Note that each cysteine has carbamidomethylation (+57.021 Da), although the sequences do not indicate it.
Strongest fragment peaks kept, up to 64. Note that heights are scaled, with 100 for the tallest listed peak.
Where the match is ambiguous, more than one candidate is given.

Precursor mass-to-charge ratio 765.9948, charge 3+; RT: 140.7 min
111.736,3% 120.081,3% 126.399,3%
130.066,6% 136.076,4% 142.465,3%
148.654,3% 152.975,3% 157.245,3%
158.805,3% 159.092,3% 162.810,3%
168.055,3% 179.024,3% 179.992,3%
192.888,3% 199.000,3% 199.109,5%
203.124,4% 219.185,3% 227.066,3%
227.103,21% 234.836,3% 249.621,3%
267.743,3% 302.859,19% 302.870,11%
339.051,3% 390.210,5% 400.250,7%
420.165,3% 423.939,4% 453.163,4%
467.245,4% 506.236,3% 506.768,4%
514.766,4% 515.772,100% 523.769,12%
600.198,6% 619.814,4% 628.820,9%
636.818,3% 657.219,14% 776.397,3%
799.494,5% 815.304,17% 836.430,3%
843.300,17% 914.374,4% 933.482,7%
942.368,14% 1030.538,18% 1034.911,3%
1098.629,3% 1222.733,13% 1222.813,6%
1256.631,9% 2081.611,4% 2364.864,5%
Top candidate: [Acetyl]-S[Phospho]DPEM[Oxidation]GWVPEPPTMTLGASR
Estimated probability: 0.99
Modified residues: acetylation on the N-terminus, phosphorylation on S1 and oxidation on M5
Chemical formula: C95H147N24O36PS2
Error: +1.6 ppm
Bond coverage: 5 of 19
Protein match: Copine-6 (CPNE6, O95741)
Organism: Homo sapiens
Precursor neutral mass: 2294.963 Da
Labelled peaks: 159.092 W immonium, 199.109 PT internal, 227.066 b2-H3PO4+, 227.103 PE internal, 390.210 y4+, 453.163 b4-H3PO4+, 467.245 y9++, 506.768 y10-H2O++, 515.772 y10++, 600.198 b5-H3PO4+, 619.814 y12-H2O++, 628.820 y12++, 657.219 b6-H3PO4+, 836.430 y8+, 843.300 b7-H3PO4+, 933.482 y9+, 942.368 b8-H3PO4+, 1030.538 y10+, 1256.631 y12+

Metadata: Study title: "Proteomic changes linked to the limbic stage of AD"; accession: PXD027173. Sample species: Homo sapiens. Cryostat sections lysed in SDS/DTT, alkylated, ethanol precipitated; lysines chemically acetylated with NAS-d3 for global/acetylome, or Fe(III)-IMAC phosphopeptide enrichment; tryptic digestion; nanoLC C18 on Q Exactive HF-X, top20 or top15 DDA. Conditions of this sample: material: brain tissue, entorhinal cortex; clinical group: Alzheimer's disease (Braak stage III-IV); extract: Fe(III)-IMAC phosphopeptide enrichment. Proteins were cut into peptides with trypsin. The peptide ions were fragmented by HCD.